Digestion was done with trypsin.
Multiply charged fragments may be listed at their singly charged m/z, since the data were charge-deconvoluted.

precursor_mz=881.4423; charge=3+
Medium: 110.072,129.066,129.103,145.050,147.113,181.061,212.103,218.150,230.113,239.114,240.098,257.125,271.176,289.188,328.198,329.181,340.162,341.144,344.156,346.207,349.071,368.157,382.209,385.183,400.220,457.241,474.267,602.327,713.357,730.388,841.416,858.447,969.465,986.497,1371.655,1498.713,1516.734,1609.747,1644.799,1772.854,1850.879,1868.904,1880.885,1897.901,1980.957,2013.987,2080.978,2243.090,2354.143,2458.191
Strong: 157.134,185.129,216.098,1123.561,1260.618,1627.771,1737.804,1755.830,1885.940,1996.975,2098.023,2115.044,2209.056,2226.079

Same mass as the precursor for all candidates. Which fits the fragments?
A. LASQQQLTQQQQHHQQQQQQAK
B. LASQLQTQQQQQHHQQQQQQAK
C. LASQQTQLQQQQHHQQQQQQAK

Option C, LASQQTQLQQQQHHQQQQQQAK.

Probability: 0.99
Ion assignments:
| m/z | ion |
|---|---|
| 147.113 | y1 |
| 218.150 | y2 |
| 346.207 | y3 |
| 474.267 | y4 |
| 602.327 | y5 |
| 730.388 | y6 |
| 858.447 | y7 |
| 986.497 | y8 |
| 1123.561 | y9 |
| 1260.618 | y10 |
| 1516.734 | y12 |
| 1644.799 | y13 |
| 1772.854 | y14 |
| 1885.940 | y15 |
| 2013.987 | y16 |
| 2115.044 | y17 |
| 2243.090 | y18 |
| 2458.191 | y20 |
| 185.129 | b2 |
| 400.220 | b4 |
| 129.103 | y1-H2O |
| 328.198 | y3-H2O |
| 329.181 | y3-NH3 |
| 457.241 | y4-NH3 |
| 713.357 | y6-NH3 |
| 841.416 | y7-NH3 |
| 969.465 | y8-NH3 |
| 1371.655 | y11-NH3 |
| 1627.771 | y13-NH3 |
| 1755.830 | y14-NH3 |
| 1868.904 | y15-NH3 |
| 1996.975 | y16-NH3 |
| 2098.023 | y17-NH3 |
| 2226.079 | y18-NH3 |
| 2354.143 | y19-NH3 |
| 382.209 | b4-H2O |
| 157.134 | a2 |
| 212.103 | internal QT-H2O |
| 216.098 | internal SQ |
| 230.113 | internal QT |
| 257.125 | internal QQ |
| 344.156 | internal SQQ |
| 385.183 | internal QQQ |
| 110.072 | H immonium |